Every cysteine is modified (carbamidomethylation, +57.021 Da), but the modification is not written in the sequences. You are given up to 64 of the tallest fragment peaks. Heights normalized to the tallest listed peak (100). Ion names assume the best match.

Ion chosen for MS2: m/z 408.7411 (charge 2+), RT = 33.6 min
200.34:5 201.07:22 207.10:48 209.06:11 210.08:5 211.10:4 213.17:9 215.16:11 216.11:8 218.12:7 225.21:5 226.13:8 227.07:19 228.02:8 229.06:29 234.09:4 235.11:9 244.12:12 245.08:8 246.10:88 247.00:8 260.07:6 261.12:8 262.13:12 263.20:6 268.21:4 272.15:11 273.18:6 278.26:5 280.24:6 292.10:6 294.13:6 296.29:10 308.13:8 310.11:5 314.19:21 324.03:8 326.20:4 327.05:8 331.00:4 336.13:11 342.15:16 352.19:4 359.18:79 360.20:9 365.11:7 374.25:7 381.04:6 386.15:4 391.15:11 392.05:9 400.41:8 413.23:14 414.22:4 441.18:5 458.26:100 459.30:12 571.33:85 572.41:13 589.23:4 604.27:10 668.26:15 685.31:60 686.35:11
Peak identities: 458.26 y4 | 246.10 y2 | 571.33 y5 | 359.18 y3 or b3 | 685.31 y6 | 229.06 b2-17 or y2-17 | 342.15 b3-17 or y3-17 | 572.41 y5 13C | 459.30 y4 13C | 686.35 y6 13C | 218.12 a2
Assignment: MNIVLAR - secure
Modifications: none | Theoretical neutral mass: 815.4687 Da | Error: -1.3 ppm | Bond coverage: 4 of 6 | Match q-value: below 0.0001 | From protein: PTS system fructose-specific EIIB component (levE, P26380) | Residues: 2-8 | Neutral mass: 815.468 Da | Residues the ladder does not order: V4-L5, A6-R7

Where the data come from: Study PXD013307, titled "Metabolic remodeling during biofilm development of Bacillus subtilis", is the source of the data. Source organism: Bacillus subtilis subsp. subtilis NCIB 3610 = ATCC 6051 = DSM 10. Recorded for this sample: strain: NCIB 3610; material: pellicle biofilm cells; time: 28 h. Enzyme used for proteolysis: trypsin. Ions fragmented via HCD. Fragment masses are of low resolution, good to about 0.5 m/z.